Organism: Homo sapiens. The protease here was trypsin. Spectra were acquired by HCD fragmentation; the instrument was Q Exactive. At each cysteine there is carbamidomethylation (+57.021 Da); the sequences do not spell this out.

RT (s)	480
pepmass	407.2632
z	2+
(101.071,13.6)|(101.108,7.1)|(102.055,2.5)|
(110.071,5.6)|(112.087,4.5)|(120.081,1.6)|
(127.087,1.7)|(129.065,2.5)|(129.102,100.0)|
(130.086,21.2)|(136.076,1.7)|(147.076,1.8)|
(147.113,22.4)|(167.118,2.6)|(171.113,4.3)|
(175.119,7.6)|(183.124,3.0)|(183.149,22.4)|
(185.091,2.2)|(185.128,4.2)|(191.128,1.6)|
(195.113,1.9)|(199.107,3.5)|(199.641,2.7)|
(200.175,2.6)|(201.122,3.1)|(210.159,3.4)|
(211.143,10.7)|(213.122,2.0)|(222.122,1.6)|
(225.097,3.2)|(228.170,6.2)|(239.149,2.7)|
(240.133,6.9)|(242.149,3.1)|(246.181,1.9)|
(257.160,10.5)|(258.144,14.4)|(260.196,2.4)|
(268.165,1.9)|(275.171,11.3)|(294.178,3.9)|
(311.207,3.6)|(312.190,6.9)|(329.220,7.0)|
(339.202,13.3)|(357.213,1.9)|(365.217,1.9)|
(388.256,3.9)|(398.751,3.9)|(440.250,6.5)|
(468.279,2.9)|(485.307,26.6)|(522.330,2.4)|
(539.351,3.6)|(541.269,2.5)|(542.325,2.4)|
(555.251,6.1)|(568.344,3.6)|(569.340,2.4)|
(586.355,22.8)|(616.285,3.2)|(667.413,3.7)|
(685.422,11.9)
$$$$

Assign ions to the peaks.
y1 +K (147.113), y2 +Q (275.171), y3 +L (388.256), y4 +P (485.307), y5 +T (586.355), y6 +V (685.422), b2 +KV (228.170), b3 +T (329.220), b5 +PL (539.351), b6 +Q (667.413), y1-H2O (129.102), y1-NH3 (130.086), y2-H2O (257.160), y2-NH3 (258.144), y4-NH3 (468.279), y5-H2O (568.344), b2-H2O (210.159), b2-NH3 (211.143), b3-H2O (311.207), b3-NH3 (312.190), b5-NH3 (522.330), a1 (101.108), a2 (200.175), precursor-NH3++ (398.751), TP-CO internal (171.113), TP internal (199.107), VT internal (201.122), LQ internal (242.149), PLQ internal (339.202), TPLQ internal (440.250), imm(Q) (101.071)

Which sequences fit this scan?
KVTPLQK (99%)

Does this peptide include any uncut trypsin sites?
Missed after K1; count 1.

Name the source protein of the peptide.
FAST kinase domain-containing protein 4 (TBRG4, Q969Z0), residues 488 to 494.

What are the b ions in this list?
b2, b3, b5 and b6.